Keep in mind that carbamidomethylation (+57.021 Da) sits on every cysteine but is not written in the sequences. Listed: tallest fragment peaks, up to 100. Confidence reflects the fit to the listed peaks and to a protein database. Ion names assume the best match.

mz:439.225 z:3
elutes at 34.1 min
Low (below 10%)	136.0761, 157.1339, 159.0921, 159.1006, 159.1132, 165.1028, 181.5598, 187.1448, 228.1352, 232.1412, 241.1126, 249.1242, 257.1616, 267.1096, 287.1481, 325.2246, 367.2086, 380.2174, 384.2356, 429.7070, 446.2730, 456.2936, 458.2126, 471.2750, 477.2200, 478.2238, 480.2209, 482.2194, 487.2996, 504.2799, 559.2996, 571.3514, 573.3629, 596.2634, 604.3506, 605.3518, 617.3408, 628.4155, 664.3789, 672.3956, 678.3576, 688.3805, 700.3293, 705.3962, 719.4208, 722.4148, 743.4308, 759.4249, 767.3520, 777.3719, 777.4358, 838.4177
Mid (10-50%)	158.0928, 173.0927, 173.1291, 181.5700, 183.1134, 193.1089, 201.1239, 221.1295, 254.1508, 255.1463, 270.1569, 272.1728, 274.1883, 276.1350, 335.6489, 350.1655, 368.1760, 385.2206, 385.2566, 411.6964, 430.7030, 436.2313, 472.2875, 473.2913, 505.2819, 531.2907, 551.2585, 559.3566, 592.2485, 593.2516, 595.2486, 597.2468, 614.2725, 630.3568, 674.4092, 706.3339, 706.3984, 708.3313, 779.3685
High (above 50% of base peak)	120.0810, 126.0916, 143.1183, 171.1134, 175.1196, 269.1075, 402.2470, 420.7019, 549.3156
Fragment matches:
  175.12 y1 +R
  274.19 y2 +V
  402.25 y3 +Q
  549.32 y4 +F
  719.42 y5 +K[+42.0106]
  269.11 b2 +HM
  368.18 b3 +V
  482.22 b4 +N
  597.25 b5 +D
  767.35 b6 +K[+42.0106]
  158.09 y1-NH3
  257.16 y2-NH3
  384.24 y3-H2O
  385.22 y3-NH3
  350.17 b3-H2O
  241.11 a2
  120.08 immonium F
  126.09 immonium K(ac)-NH3
  143.12 immonium K(ac)
Plausible peptides:
1) HMVNDK[+42.0106]FQVR 99%
Mods: acetylation on K6; Formula: C57H90N18O16S; Matched intensity: 40%; Backbone bonds with an ion: 8 of 9; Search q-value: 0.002; Source protein: DNA-directed RNA polymerase I subunit RPA135 (RPA135, P22138); Location: 1038-1047; Observed mass: 1314.653 Da; Order not fixed by the main ion series: H1-M2

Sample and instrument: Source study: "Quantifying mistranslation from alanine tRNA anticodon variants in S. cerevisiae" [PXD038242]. The sample under study is from Saccharomyces cerevisiae. The peptides come from proteins digested with trypsin. Note that the data were acquired on Orbitrap Eclipse with HCD fragmentation.